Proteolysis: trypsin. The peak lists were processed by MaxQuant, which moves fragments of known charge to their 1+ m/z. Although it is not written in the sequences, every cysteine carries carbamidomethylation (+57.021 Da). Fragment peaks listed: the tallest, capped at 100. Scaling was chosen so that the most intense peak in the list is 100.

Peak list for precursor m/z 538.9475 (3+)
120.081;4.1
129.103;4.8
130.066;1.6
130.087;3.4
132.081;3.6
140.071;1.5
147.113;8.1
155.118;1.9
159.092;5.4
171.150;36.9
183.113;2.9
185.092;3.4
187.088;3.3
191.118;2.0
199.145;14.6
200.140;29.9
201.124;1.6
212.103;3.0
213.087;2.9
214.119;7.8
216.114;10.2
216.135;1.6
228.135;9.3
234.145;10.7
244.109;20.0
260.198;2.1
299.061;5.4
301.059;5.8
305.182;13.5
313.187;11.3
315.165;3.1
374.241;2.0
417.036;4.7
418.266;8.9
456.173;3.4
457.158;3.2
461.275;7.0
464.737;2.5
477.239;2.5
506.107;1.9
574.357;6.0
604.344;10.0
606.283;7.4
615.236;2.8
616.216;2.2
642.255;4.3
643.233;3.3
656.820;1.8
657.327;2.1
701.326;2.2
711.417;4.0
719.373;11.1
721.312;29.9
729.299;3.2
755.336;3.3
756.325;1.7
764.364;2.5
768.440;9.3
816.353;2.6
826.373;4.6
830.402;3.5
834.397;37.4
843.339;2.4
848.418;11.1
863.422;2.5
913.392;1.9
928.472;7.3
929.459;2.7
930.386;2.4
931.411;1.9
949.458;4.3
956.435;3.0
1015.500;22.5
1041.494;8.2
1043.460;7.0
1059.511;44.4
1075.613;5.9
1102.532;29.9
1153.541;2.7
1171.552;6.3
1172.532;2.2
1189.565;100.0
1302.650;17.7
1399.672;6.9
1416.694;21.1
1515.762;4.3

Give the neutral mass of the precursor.
1613.821 Da, from (m/z − 1.00728) × 3.

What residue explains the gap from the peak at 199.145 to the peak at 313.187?
That is a gap of 114.042, so it matches asparagine (N) (residue mass 114.043).

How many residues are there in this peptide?
Length: 15 residues.

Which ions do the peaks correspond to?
[(147.11, "y1 +K"), (260.20, "y2 +L"), (374.24, "y3 +N"), (461.28, "y4 +S"), (574.36, "y5 +L"), (711.42, "y6 +H"), (768.44, "y7 +G"), (928.47, "y8 +C"), (464.74, "y8(2+)"), (1015.50, "y9 +S"), (1102.53, "y10 +S"), (1189.57, "y11 +S"), (1302.65, "y12 +I"), (1416.69, "y13 +N"), (1515.76, "y14 +V"), (199.15, "b2 +VV"), (313.19, "b3 +N"), (129.10, "y1-H2O"), (130.09, "y1-NH3"), (1171.55, "y11-H2O"), (1172.53, "y11-NH3"), (1399.67, "y13-NH3"), (171.15, "a2"), (183.11, "IS-H2O internal"), (200.14, "NI-CO internal"), (201.12, "IS internal"), (214.12, "VN internal"), (228.14, "NI internal"), (315.17, "NIS internal")]

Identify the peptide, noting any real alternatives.
VVNISSSCGHLSNLK
Probability correct: 0.99

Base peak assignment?
That's y11 at m/z 1189.565, in other words the last 11 residues (SSSCGHLSNLK), charge 1+.

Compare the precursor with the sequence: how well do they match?
That is an error of +0.7 ppm, since the calculated m/z is 538.9471.